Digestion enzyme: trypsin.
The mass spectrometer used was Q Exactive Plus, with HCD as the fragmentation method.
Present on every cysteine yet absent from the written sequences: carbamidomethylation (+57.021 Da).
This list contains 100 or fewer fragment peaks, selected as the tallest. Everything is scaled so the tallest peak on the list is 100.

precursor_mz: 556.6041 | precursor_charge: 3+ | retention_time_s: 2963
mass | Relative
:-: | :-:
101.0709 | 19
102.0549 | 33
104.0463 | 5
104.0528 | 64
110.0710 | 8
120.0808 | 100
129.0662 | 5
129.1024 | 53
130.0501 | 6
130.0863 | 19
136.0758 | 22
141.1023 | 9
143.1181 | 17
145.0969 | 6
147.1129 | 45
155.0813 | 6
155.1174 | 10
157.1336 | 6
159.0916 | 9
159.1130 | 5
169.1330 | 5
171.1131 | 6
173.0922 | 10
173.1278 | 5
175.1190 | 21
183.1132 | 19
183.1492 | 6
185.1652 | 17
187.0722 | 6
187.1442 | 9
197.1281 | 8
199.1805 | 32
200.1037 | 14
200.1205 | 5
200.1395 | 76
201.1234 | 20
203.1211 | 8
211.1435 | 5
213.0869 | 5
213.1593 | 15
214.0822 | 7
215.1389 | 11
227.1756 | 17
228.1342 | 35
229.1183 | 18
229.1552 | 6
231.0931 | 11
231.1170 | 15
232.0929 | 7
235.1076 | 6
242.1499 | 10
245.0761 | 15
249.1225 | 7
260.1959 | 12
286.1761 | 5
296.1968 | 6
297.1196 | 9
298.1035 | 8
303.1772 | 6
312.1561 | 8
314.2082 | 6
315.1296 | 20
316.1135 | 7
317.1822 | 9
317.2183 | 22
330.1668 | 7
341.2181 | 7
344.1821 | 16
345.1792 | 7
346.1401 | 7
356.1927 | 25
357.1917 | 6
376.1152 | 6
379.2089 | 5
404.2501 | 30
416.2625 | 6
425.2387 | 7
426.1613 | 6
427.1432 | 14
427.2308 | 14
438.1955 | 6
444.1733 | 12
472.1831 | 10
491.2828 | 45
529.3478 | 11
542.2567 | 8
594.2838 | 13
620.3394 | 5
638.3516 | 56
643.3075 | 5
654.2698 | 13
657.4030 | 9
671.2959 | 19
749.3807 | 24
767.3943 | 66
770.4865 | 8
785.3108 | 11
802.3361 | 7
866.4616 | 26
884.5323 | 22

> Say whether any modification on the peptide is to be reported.
No, there is none to report.

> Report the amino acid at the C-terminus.
Residue: lysine (K).

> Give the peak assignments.
y1+ +K: 147.11
y2+ +L: 260.20
y3+ +G: 317.22
y3++: 159.11
y4+ +S: 404.25
y5+ +S: 491.28
y6+ +F: 638.35
y7+ +E: 767.39
y8+ +V: 866.46
b2+ +NI: 228.13
b3+ +Q: 356.19
b4+ +A: 427.23
b5+ +D: 542.26
b6+ +E: 671.30
b7+ +M: 802.34
y1-H2O+: 129.10
y1-NH3+: 130.09
y6-H2O+: 620.34
y7-H2O+: 749.38
b6-NH3+: 654.27
b7-NH3+: 785.31
a2+: 200.14
a6+: 643.31
int GL-CO: 143.12
int GL: 171.11
int AD: 187.07
int QA: 200.10
int VE-CO: 201.12
int MV-CO: 203.12
int SSG-H2O: 214.08
int VE: 229.12
int MV: 231.12
int SSG: 232.09
int FS: 235.11
int IQ: 242.15
int DE: 245.08
int ADE-H2O: 298.10
int QAD: 315.13
int ADE: 316.11
int SSGL: 345.18
int DEM: 376.12
int QADE: 444.17
immonium Q: 101.07
immonium E: 102.05
immonium M: 104.05
immonium F: 120.08

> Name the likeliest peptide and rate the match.
- NIQADEMVEFSSGLK, 0.99

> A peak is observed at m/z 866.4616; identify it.
Identity of m/z 866.4616: y8+ - the last 8 residues (VEFSSGLK), charge 1+.

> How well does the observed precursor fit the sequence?
The theoretical value, m/z 556.6030, yields a relative error of +1.9 ppm.

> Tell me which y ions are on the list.
y1, y2, y3, y4, y5, y6, y7 and y8.